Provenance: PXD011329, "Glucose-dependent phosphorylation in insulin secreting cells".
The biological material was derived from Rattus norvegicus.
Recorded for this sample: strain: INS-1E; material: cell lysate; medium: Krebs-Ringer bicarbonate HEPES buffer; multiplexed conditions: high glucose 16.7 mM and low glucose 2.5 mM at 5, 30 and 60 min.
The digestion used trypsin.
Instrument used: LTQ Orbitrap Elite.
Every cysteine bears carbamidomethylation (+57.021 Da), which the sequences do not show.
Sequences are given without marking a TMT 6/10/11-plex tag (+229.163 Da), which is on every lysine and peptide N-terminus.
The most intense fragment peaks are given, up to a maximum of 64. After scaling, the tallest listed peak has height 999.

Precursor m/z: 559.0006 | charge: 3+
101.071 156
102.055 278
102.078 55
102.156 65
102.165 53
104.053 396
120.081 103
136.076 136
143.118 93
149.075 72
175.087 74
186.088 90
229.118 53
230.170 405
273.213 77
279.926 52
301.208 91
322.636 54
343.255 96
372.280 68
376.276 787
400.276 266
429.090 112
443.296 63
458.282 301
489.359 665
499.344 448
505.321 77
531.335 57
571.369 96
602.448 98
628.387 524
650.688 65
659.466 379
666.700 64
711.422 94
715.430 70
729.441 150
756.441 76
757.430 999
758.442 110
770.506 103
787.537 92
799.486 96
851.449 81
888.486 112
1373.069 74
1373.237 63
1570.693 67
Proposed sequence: AVVEEMQGLLK [0.99]
Molecular formula: C69[13C]8H133N15[15N]2O21S
Theoretical neutral mass: 1673.9792 Da
Precursor mass error: +0.5 ppm
Protein: Transducin beta-like protein 2 (Tbl2, A6J0E6)
Observed mass: 1673.980 Da
Order not shown by the fragments: M6-Q7
Fragment matches:
376.276 → y1
489.359 → y2
602.448 → y3
659.466 → y4
301.208 → b1
400.276 → b2
499.344 → b3
628.387 → b4
757.430 → b5
273.213 → a1
372.280 → a2
186.088 → int QG
229.118 → int VE
101.071 → immonium Q
102.055 → immonium E
104.053 → immonium M
230.170 → cleaved tag